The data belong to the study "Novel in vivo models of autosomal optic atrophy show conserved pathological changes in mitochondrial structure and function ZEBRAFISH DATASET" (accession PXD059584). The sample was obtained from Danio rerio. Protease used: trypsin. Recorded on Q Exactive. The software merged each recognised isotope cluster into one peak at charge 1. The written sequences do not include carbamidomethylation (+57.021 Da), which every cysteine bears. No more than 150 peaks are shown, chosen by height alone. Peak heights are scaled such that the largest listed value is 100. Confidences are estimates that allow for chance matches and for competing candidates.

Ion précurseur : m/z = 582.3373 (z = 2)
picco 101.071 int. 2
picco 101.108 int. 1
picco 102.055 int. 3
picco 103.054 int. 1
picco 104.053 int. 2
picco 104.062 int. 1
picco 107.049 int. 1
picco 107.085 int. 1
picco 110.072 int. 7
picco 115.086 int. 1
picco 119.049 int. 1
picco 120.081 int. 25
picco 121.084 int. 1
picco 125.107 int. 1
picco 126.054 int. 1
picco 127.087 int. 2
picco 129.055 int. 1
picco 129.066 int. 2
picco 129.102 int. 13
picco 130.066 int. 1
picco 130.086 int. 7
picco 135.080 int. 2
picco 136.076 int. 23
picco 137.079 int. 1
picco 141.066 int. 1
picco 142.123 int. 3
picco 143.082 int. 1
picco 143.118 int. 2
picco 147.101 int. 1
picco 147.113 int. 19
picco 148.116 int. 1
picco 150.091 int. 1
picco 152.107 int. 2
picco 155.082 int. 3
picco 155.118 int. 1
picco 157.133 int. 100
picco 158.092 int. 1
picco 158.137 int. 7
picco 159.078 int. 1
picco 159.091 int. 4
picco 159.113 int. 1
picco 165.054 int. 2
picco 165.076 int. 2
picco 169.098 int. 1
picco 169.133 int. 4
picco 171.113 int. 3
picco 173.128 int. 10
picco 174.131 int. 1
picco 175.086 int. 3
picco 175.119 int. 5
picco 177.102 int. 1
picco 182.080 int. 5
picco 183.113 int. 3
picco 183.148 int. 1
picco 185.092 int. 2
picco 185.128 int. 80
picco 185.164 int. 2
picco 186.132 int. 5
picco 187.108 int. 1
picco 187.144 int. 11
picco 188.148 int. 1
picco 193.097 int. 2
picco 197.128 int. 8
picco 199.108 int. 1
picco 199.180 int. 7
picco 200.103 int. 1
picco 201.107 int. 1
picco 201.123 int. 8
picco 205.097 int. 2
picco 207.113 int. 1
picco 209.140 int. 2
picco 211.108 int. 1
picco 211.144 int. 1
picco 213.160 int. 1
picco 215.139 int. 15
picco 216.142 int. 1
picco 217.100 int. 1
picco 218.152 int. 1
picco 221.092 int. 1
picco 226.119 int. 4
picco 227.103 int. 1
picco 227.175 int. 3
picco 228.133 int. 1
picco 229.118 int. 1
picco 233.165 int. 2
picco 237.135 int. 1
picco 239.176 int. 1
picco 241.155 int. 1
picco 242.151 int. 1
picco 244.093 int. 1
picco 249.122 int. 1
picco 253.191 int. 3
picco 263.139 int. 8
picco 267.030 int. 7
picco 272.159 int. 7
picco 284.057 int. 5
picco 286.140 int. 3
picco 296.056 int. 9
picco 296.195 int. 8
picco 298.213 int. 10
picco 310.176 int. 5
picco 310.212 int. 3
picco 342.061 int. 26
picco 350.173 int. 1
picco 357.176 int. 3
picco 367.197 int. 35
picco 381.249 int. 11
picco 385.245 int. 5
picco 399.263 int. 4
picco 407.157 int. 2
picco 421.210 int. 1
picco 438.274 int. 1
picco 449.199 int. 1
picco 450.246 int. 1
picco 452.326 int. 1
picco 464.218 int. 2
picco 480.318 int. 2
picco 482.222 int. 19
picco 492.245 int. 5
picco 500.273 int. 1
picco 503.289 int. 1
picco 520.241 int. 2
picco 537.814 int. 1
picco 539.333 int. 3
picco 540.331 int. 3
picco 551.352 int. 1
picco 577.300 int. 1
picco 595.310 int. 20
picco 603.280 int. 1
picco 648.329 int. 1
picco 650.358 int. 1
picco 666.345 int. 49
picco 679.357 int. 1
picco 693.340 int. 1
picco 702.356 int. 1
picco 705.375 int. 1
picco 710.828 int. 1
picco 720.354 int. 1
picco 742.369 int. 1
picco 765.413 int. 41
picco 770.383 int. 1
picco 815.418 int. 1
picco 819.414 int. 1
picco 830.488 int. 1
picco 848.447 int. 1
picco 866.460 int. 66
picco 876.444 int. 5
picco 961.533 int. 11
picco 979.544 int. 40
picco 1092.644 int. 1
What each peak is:
* 147.113 = y1 +K
* 310.176 = y2 +Y
* 367.197 = y3 +G
* 482.222 = y4 +D
* 595.310 = y5 +L
* 666.345 = y6 +A
* 765.413 = y7 +V
* 866.460 = y8 +T
* 979.544 = y9 +L
* 185.128 = b2 +AL
* 298.213 = b3 +L
* 399.263 = b4 +T
* 129.102 = y1-H2O
* 130.086 = y1-NH3
* 350.173 = y3-NH3
* 464.218 = y4-H2O
* 577.300 = y5-H2O
* 648.329 = y6-H2O
* 848.447 = y8-H2O
* 961.533 = y9-H2O
* 537.814 = y10-H2O(2+)
* 381.249 = b4-H2O
* 480.318 = b5-H2O
* 551.352 = b6-H2O
* 157.133 = a2
* 143.118 = int VA-CO
* 171.113 = int VA
* 173.128 = int TV-CO
* 183.113 = int TV-H2O
* 187.144 = int LT-CO
* 193.097 = int GY-CO
* 197.128 = int LT-H2O
* 199.180 = int LL-CO
* 201.123 = int TV
* 215.139 = int LT
* 221.092 = int GY
* 227.175 = int LL
* 229.118 = int LD
* 272.159 = int TVA
* 286.140 = int LDG
* 357.176 = int ALDG
* 385.245 = int LTVA
* 449.199 = int LDGY
* 101.108 = Imm-K
* 136.076 = Imm-Y
* 137.079 = Imm-Y isotope
* 148.116 = y1 isotope
* 158.137 = a2 isotope
* 174.131 = int TV-CO isotope
* 186.132 = b2 isotope
* 188.148 = int LT-CO isotope
* 216.142 = int LT isotope
Peptide matches: {"ALLTVALDGYK": "confident, 99%"}
Modifications: none
Elemental formula: C54H90N12O16
Mass error: +0.2 ppm
Matched intensity: 75%
Bonds covered: 9 of 10
Source protein: Collagen alpha-6(VI) chain (col6a4a, A0AB32TBZ3)